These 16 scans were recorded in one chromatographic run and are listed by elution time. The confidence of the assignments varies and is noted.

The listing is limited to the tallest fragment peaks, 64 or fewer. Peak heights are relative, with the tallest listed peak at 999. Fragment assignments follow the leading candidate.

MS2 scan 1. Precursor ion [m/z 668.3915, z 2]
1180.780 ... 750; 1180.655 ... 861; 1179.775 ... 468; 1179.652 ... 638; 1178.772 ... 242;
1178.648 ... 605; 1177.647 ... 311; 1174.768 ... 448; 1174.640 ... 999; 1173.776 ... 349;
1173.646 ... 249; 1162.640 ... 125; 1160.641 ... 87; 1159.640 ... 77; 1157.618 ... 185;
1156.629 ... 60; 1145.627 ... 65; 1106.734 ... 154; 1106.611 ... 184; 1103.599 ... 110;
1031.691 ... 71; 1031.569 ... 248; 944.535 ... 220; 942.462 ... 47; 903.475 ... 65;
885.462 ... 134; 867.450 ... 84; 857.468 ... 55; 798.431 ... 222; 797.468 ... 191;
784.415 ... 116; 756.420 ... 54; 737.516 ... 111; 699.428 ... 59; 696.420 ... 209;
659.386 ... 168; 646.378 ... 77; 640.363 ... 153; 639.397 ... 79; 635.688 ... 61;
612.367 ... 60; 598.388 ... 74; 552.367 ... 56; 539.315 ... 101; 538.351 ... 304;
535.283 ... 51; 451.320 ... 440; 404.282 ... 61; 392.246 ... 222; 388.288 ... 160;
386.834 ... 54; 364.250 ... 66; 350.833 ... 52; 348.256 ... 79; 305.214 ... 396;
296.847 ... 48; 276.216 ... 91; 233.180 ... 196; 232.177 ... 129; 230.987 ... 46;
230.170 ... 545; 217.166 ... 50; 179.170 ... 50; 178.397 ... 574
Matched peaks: 451.320 [y(1)], 305.214 [intact tag], 538.351 [y(2)], 798.431 [b(5)], 392.246 [b(1)], 944.535 [y(6)], 696.420 [y(4)], 797.468 [y(5)], 659.386 [precursor-H2O++], 640.363 [b(3)], 885.462 [b(6)], 539.315 [b(2)], 867.450 [b(6)-H2O], 639.397 [y(3)], 364.250 [a(1)], 612.367 [a(3)], 857.468 [a(6)]
Candidate peptides:
1. [+304.2071]-SFTGTSK[+304.2071] 90%
PTMs: a TMTpro tag on the N-terminus and a TMTpro tag on K7 | Calculated mass: 1334.7691 Da | Mass error: -0.5 ppm | Backbone bonds with an ion: 6 of 6 | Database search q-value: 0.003 | Source protein: Proteasome-interacting protein CIC1 (CIC1, P38779) | Position in protein: 87-93 | Order taken from the database: none

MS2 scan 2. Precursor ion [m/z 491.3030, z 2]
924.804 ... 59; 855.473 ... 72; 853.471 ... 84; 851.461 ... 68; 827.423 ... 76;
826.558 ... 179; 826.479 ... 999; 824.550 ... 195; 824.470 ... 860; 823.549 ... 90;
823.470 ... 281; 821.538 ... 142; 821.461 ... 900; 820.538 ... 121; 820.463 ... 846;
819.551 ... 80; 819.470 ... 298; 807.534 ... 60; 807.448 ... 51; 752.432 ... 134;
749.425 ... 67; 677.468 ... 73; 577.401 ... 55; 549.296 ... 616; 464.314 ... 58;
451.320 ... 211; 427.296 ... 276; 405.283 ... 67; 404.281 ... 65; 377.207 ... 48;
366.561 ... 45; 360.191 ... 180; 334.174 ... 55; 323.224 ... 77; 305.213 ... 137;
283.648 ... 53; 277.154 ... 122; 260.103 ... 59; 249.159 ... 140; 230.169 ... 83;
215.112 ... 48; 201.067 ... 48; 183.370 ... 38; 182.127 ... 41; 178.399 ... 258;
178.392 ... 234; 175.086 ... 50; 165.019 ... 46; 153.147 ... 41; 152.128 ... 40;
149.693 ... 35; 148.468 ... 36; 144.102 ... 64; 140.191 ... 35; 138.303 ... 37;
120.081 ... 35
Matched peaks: nothing assigned
Candidate peptides: not identified

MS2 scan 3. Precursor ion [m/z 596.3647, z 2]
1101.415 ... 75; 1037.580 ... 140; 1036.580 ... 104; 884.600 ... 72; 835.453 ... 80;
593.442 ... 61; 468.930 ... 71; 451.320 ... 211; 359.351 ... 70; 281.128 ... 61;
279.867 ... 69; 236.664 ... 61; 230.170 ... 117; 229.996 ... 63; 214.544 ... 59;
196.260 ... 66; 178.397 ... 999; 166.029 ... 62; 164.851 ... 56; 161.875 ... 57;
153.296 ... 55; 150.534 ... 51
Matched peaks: nothing assigned
Candidate peptides: unidentified

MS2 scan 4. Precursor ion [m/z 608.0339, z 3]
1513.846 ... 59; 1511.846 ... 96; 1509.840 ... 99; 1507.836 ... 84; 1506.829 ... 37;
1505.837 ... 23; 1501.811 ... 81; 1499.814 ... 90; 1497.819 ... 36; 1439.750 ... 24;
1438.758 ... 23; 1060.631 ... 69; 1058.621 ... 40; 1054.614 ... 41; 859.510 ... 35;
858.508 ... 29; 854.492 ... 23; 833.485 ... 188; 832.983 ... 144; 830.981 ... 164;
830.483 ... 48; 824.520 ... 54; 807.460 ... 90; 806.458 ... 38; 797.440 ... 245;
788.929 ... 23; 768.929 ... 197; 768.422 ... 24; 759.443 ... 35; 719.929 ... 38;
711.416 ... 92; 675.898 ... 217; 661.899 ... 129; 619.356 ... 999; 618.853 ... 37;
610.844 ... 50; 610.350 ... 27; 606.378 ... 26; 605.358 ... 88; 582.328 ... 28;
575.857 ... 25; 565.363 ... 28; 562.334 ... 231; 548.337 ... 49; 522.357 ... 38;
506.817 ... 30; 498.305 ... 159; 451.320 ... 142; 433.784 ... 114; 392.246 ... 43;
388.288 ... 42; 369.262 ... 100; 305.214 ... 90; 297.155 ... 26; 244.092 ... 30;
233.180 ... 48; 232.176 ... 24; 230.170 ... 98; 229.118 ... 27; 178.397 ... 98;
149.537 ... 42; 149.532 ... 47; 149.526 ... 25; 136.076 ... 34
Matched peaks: nothing assigned
Candidate peptides: no peptide assigned

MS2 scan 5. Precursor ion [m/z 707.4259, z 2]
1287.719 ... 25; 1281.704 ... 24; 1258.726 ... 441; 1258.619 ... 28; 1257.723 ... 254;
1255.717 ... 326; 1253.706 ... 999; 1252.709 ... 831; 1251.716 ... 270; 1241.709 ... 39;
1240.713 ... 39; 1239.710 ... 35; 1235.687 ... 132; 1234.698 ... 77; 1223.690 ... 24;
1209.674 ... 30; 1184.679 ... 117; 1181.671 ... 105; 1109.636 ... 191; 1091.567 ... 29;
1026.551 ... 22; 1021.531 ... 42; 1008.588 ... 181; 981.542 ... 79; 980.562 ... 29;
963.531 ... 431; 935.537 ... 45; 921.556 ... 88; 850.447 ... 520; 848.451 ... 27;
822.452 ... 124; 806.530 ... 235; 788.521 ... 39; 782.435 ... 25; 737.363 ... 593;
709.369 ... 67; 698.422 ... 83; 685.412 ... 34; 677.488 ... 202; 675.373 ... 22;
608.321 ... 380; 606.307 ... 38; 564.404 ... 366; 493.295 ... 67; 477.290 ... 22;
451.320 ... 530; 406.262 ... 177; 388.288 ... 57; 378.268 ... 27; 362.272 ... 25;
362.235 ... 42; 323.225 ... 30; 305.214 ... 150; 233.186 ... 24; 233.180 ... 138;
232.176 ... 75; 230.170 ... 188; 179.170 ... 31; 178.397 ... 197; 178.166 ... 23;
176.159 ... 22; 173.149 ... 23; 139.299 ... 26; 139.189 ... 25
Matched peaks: 737.363 [b(4)], 451.320 [y(1)], 850.447 [b(5)], 963.531 [b(6)], 608.321 [b(3)], 564.404 [y(2)], 806.530 [y(4)], 677.488 [y(3)], 1008.588 [y(6)], 406.262 [b(1)], 305.214 [intact tag], 822.452 [a(5)], 921.556 [y(5)], 698.422 [precursor-H2O++], 709.369 [a(4)], 493.295 [b(2)], 935.537 [a(6)], 788.521 [y(4)-H2O], 378.268 [a(1)]
Candidate peptides:
1. [+304.2071]-TSDEILK[+304.2071] 95%
PTMs: a TMTpro tag on the N-terminus and a TMTpro tag on K7 | Calculated mass: 1412.8372 Da | Mass error: +0.0 ppm | Backbone bonds with an ion: 6 of 6 | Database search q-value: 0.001 | Order taken from the database: none

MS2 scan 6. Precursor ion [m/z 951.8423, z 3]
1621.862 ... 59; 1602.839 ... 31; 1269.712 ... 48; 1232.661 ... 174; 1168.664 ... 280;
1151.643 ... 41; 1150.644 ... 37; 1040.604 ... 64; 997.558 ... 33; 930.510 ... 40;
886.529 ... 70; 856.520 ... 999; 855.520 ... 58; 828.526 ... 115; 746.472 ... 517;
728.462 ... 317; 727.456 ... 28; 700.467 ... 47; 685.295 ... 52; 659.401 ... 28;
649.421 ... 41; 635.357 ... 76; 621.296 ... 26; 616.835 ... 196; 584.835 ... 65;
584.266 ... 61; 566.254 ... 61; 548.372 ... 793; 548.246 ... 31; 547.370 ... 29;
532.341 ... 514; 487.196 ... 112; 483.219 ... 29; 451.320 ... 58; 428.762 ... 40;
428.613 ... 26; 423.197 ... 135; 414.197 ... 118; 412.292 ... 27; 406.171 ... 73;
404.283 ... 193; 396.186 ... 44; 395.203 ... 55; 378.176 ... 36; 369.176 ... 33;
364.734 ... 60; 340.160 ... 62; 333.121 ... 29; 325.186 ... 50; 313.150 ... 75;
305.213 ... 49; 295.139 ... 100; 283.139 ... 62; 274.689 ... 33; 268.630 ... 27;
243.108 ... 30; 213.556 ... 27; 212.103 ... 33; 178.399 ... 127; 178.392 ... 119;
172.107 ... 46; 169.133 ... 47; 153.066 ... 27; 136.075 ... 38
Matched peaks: nothing assigned
Candidate peptides: no peptide assigned

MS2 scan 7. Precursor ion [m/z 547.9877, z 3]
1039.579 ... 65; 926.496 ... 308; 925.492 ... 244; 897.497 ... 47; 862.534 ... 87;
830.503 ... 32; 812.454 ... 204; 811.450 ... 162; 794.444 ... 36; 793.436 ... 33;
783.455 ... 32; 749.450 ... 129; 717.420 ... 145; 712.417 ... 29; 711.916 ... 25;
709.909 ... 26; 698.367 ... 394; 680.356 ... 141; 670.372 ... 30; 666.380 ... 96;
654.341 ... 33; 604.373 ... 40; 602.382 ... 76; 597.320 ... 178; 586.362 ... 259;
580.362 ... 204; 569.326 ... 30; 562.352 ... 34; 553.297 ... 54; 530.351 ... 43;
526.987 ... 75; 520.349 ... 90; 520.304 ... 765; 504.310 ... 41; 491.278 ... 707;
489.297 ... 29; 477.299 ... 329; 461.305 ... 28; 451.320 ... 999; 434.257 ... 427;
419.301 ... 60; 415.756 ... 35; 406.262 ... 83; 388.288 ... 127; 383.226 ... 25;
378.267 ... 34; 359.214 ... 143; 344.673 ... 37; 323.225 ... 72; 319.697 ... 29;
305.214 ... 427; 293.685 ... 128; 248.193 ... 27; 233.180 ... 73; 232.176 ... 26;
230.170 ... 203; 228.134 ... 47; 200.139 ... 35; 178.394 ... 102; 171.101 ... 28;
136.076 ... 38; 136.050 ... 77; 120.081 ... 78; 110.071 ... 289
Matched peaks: nothing assigned
Candidate peptides: no confident match

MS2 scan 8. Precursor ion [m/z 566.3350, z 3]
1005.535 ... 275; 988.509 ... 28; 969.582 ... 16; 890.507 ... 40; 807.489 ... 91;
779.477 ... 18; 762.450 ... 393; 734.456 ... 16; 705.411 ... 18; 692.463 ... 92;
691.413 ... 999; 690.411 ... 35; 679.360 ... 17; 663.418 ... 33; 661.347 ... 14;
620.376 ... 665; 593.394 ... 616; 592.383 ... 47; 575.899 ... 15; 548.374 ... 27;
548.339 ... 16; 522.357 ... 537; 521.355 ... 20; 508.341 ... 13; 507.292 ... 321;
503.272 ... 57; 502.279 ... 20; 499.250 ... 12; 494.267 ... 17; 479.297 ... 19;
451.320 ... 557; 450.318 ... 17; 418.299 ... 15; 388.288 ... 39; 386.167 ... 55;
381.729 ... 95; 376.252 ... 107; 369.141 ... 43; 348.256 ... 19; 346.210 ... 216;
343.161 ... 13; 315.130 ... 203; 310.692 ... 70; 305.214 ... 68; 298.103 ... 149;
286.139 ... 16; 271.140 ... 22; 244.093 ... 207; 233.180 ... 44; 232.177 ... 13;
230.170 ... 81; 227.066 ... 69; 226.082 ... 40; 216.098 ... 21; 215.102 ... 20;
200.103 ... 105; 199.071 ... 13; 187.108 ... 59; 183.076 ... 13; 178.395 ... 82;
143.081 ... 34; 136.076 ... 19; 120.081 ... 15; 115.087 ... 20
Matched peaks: 691.413 [b(4)], 451.320 [y(1)], 507.292 [b(2)], 1005.535 [b(7)], 315.130 [internal-DAQ], 376.252 [b(1)], 692.463 [y(3)], 305.214 [intact tag], 663.418 [a(4)], 988.509 [b(7)-NH3], 348.256 [a(1)], 479.297 [a(2)]
Candidate peptides:
1. [+304.2071]-AMALDAQLQK[+304.2071] 25%
2. [+304.2071]-AMALADQLQK[+304.2071] 10%
3. [+304.2071]-AMLADAQLQK[+304.2071] 10%
4. something unlisted 55%

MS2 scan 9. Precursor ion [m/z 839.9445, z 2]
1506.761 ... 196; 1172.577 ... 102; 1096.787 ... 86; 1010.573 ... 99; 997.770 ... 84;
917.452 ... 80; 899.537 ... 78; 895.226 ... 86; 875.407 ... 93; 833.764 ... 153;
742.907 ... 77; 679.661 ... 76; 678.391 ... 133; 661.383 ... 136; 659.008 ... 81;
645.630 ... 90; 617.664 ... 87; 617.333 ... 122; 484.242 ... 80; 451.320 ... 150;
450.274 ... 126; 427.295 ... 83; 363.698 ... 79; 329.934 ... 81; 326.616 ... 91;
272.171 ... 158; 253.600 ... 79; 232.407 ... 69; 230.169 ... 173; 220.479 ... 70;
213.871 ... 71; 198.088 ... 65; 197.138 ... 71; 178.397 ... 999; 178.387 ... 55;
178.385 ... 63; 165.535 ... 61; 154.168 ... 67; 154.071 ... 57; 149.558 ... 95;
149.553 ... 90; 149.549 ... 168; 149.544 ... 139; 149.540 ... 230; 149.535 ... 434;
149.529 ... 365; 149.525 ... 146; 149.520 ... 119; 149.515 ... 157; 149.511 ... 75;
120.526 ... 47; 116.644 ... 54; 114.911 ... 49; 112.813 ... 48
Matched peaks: nothing assigned
Candidate peptides: no confident match

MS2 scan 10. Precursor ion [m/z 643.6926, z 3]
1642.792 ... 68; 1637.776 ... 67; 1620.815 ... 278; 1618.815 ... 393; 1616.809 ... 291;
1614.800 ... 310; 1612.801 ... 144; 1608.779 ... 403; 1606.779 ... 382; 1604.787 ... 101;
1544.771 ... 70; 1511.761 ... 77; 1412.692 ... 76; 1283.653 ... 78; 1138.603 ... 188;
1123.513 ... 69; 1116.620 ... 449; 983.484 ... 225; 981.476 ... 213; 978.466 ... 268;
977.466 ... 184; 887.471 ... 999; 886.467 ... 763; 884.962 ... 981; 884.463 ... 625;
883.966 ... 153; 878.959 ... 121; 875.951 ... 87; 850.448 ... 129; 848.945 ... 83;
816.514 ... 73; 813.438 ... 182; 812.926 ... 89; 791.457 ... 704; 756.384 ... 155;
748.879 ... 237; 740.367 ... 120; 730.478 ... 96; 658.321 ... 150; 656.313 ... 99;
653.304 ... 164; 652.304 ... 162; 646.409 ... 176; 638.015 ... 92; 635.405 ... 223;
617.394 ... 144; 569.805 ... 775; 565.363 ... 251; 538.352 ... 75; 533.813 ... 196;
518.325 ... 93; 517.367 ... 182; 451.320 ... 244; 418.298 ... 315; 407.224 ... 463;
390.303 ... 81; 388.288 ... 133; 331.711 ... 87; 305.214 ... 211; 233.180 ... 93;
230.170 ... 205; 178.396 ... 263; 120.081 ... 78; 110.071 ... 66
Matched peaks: nothing assigned
Candidate peptides: not identified

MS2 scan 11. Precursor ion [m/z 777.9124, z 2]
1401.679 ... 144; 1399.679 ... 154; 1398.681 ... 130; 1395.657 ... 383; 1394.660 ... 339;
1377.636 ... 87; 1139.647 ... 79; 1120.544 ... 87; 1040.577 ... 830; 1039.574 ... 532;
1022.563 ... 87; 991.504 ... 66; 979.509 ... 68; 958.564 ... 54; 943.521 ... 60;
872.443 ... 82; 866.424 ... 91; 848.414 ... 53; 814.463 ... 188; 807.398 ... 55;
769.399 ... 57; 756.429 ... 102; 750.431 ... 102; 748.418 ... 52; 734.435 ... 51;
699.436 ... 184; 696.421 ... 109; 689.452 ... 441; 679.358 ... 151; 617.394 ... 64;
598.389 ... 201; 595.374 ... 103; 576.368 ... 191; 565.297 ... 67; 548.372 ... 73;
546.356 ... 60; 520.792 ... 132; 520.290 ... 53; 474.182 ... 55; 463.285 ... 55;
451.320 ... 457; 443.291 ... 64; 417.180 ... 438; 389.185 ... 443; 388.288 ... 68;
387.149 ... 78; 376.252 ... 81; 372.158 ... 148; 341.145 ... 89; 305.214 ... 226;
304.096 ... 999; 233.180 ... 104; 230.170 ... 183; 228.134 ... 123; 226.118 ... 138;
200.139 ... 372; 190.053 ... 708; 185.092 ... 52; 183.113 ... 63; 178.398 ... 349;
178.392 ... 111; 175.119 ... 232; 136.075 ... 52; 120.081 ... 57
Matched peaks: 304.096 [b(2)], 190.053 [b(1)], 1039.574 [y(6)], 451.320 [y(1)], 389.185 [a(3)], 417.180 [b(3)], 305.214 [intact tag], 598.389 [y(2)], 814.463 [y(4)], 699.436 [y(3)], 341.145 [internal-PQD], 769.399 [precursor-NH3++], 120.081 [imm F], 520.290 [y(6)++]
Candidate peptides:
1. [+42.0106]-M[+15.9949]NIVPQDTFK[+304.2071] 95%
PTMs: acetylation on the N-terminus, oxidation on M1 and a TMTpro tag on K10 | Calculated mass: 1553.8084 Da | Mass error: +1.2 ppm | Backbone bonds with an ion: 8 of 9 | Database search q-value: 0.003 | Source protein: Proteasome maturation factor UMP1 (UMP1, P38293) | Position in protein: 1-10 | Order taken from the database: P5-Q6

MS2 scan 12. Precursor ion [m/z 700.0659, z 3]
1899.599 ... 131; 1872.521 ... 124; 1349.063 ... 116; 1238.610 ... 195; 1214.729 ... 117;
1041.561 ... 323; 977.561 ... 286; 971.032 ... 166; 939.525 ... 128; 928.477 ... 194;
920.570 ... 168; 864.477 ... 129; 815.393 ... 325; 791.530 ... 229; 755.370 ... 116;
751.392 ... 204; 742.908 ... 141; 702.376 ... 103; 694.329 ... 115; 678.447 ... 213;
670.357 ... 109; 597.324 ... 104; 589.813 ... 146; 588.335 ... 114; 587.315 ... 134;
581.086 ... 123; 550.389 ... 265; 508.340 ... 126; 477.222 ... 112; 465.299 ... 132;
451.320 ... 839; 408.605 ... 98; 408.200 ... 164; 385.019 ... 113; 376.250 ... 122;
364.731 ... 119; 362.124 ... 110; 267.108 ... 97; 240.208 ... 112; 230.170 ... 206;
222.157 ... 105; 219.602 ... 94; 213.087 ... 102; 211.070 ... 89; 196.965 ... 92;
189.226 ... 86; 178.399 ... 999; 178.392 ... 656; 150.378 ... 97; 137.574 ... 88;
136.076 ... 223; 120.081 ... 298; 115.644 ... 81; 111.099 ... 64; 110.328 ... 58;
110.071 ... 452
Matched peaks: 451.320 [y(1)], 110.071 [imm H], 815.393 [b(4)], 1041.561 [b(6)], 977.561 [b(6)-CH4SO], 550.389 [y(2)], 791.530 [y(4)], 136.076 [imm Y], 678.447 [y(3)], 751.392 [b(4)-CH4SO], 928.477 [b(5)], 920.570 [y(5)], 589.813 [b(7)++], 864.477 [b(5)-CH4SO], 588.335 [b(3)-CH4SO]
Candidate peptides:
1. [+304.2071]-M[+15.9949]AEYILHELQVK[+304.2071] 98%
PTMs: a TMTpro tag on the N-terminus, oxidation on M1 and a TMTpro tag on K12 | Calculated mass: 2097.1789 Da | Mass error: -1.5 ppm | Backbone bonds with an ion: 8 of 11 | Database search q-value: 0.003 | Source protein: Cystathionine gamma-synthase (STR2, P47164) | Position in protein: 151-162 | Order taken from the database: M1-Y4

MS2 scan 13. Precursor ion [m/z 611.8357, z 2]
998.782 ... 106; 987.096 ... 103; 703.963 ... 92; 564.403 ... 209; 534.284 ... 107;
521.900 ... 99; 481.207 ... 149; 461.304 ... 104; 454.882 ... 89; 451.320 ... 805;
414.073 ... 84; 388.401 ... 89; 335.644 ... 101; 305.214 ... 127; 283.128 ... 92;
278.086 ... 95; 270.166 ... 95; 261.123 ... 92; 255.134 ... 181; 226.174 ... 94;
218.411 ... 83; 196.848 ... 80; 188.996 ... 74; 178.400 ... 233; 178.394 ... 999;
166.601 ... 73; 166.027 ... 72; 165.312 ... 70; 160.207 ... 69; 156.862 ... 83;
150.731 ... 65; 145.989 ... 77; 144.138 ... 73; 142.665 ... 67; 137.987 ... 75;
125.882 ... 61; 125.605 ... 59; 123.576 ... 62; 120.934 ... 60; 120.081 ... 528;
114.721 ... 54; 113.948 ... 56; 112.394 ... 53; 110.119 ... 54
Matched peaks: nothing assigned
Candidate peptides: none found

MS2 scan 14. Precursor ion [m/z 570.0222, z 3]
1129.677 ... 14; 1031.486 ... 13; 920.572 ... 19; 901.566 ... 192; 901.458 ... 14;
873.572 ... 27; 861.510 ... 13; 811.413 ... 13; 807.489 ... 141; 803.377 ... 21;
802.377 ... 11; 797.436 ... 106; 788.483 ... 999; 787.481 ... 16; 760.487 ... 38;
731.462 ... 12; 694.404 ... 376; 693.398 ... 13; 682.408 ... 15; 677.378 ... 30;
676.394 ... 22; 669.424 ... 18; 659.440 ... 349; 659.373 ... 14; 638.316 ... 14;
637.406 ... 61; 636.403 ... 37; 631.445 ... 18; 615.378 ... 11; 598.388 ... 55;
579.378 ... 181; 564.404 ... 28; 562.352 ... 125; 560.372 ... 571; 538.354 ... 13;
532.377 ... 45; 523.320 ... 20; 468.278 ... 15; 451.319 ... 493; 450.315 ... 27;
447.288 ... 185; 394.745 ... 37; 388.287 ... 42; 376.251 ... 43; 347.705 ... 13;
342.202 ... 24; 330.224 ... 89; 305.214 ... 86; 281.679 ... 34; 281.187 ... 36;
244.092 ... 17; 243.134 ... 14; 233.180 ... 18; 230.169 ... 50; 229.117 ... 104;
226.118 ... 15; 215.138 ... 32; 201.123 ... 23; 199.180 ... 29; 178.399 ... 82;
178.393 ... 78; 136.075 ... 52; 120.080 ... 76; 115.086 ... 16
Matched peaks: nothing assigned
Candidate peptides: no confident match

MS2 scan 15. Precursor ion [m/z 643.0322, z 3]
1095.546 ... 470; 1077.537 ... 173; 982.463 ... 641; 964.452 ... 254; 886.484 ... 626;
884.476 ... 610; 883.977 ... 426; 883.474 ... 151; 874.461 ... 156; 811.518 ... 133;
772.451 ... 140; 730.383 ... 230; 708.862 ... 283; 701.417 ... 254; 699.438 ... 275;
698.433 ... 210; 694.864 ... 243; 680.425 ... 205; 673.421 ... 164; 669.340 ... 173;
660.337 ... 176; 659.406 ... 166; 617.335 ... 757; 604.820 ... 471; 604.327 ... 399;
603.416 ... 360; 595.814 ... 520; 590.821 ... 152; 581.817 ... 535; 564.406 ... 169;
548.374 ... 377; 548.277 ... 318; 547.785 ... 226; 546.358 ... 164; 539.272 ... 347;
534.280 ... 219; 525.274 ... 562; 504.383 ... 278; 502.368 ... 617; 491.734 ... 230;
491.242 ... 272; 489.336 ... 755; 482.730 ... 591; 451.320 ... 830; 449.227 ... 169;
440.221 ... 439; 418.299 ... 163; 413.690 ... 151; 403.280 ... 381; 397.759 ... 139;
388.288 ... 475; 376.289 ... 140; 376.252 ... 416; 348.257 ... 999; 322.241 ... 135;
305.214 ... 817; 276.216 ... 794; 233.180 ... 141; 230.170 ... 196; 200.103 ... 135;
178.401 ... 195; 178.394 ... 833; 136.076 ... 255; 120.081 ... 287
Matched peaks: nothing assigned
Candidate peptides: no reliable match

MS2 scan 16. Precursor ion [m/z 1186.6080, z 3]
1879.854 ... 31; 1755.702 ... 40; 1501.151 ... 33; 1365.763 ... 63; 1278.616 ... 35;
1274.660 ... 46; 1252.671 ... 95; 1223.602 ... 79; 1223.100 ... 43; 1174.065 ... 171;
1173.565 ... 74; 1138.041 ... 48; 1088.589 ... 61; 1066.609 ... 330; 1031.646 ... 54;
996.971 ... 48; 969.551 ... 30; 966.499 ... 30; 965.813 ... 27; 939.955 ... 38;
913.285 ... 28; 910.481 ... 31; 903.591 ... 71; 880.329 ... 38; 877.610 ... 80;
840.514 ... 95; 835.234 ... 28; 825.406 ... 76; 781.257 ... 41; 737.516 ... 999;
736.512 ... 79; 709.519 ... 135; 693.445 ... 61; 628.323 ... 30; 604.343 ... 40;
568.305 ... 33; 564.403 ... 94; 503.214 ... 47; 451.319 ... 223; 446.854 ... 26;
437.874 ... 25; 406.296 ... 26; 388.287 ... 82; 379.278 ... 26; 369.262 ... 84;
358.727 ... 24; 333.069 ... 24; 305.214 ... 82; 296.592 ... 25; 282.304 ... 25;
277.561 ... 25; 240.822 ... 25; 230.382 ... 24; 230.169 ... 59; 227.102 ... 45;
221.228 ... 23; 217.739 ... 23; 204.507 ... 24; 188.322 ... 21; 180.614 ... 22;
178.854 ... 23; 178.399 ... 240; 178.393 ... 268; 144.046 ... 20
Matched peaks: nothing assigned
Candidate peptides: unassigned

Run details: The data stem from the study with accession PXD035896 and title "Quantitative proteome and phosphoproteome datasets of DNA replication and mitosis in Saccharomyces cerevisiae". Derived from Saccharomyces cerevisiae. Recorded for this sample: strain: W303; material: cells; genotype: wild type; medium: YEPD (yeast extract, peptone, glucose); method: TMT isobaric labelling. Digestion protease: trypsin. The fragmentation method was HCD.